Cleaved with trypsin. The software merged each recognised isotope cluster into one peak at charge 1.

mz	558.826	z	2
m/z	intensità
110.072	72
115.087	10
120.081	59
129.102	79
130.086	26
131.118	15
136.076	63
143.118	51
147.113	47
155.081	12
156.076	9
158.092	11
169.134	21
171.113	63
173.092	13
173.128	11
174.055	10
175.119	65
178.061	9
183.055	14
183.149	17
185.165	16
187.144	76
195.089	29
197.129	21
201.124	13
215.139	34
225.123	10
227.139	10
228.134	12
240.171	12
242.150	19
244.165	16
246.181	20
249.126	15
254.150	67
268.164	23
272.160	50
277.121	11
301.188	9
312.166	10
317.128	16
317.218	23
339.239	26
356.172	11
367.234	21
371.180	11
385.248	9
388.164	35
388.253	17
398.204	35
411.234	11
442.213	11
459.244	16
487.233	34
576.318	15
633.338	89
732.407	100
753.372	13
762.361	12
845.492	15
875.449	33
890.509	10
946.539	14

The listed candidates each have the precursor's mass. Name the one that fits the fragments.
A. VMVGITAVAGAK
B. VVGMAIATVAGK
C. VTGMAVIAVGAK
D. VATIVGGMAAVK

Select D (VATIVGGMAAVK).

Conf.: 99%
Peak labels: {"129.10": "y1-H2O", "130.09": "y1-NH3", "143.12": "a2", "147.11": "y1", "171.11": "b2", "242.15": "internal AAV", "244.17": "a3", "246.18": "y2", "254.15": "b3-H2O", "272.16": "b3", "317.13": "internal GGMA", "317.22": "y3", "367.23": "b4-H2O", "385.25": "b4", "388.25": "y4", "576.32": "y6", "633.34": "y7", "732.41": "y8", "845.49": "y9", "946.54": "y10"}